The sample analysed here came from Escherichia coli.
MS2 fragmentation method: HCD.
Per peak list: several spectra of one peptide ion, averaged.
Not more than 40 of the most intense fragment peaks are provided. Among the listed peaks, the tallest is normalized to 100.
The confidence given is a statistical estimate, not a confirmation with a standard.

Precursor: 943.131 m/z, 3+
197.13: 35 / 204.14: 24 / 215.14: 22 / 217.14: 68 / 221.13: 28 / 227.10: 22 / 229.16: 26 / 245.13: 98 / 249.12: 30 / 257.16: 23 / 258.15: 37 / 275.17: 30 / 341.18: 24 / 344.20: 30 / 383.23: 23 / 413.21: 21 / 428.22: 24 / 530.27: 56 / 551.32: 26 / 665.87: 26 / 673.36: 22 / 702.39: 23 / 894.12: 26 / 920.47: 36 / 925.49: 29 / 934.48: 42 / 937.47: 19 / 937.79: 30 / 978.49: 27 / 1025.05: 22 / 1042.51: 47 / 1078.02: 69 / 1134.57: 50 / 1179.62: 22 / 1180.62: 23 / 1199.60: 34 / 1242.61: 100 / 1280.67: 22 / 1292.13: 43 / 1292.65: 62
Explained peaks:
197.13,PV internal
217.14,a2
245.13,b2
257.16,y2-H2O
258.15,y2-NH3
275.17,y2
341.18,y5-NH3 2+
344.20,b3
413.21,PVSE internal
551.32,y4
673.36,b6
894.12,y23 3+
920.47,y15 2+
937.47,prec-NH3 3+
937.79,prec-NH3 3+ iso1
1042.51,y17 2+
1078.02,y18 2+
1134.57,y19 2+
1242.61,y21 2+
1292.13,y22 2+
Candidates, best first:
1. FPVSELAEDQLNDESRELGFYLQK [high]
Molecular formula: C126H191N31O43; Calculated monoisotopic mass: 2826.3712 Da; Source protein: Periplasmic nitrate reductase (napA, P33937); Residues: 604-627; Protein's organism: Escherichia coli; Order not shown by the fragments: S4-E5, E8-D9, Q10-F20, Y21-L22, Q23-K24